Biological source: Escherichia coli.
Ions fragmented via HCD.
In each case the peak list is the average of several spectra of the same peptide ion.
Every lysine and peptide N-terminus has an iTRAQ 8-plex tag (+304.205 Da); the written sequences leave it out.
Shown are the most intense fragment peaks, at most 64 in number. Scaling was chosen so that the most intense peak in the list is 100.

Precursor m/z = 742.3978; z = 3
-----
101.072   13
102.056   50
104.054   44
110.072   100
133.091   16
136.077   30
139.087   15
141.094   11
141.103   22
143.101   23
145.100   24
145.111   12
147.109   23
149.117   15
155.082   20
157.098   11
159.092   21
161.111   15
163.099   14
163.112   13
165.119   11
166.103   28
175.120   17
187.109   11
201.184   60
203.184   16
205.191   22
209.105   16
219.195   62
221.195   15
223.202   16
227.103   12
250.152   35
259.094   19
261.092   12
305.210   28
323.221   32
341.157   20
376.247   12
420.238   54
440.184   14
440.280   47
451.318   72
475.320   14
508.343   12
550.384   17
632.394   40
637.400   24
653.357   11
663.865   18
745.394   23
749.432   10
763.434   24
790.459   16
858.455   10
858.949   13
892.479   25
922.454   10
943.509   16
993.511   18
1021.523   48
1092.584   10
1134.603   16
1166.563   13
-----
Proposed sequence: GITVN(+0.98)VVAPGFIETDMTR
Estimated confidence: 60%
Lower-ranked matches: nothing close
Fragment annotation:
immonium E: 102.056
immonium M: 104.054
y1: 175.120
cleaved tag: 305.210
b2: 475.320
b5: 790.459
y10: 1166.563